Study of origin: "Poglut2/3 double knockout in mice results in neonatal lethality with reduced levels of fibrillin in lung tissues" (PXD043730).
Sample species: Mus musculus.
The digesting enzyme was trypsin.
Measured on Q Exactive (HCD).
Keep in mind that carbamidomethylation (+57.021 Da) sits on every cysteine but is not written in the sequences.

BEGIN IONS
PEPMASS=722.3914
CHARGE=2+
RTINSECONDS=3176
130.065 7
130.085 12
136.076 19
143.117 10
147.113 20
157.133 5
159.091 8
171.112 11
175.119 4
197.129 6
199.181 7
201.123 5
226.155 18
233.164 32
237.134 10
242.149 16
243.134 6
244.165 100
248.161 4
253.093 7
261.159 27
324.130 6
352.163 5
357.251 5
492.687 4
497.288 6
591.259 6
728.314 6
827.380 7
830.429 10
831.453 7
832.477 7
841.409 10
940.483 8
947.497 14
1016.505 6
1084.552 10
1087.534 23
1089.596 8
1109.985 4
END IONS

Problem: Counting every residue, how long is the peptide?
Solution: A total of 12 residues.

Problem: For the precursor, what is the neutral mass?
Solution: 1442.768 Da, obtained as 2 × (m/z − 1.00728).

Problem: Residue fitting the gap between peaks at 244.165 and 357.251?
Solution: The gap equals 113.086 and corresponds to leucine or isoleucine (L/I), which has a residue mass of 113.084.

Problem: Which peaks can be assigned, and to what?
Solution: 130.085 -> y1-NH3; 147.113 -> y1; 159.091 -> imm. W; 226.155 -> y2-H2O; 233.164 -> a2; 237.134 -> VH internal; 244.165 -> y2; 253.093 -> HD internal; 261.159 -> b2; 324.130 -> HDA internal; 352.163 -> VHD internal; 357.251 -> y3; 497.288 -> b4; 830.429 -> b7; 832.477 -> y7; 947.497 -> y8; 1016.505 -> b8; 1084.552 -> y9; 1087.534 -> b9

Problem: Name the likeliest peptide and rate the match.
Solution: FLVHDAFWALPK
Estimated confidence: almost certain, 99%

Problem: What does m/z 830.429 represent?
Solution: mz=830.429; ion=b7; description=the first 7 residues (FLVHDAF), charge 1+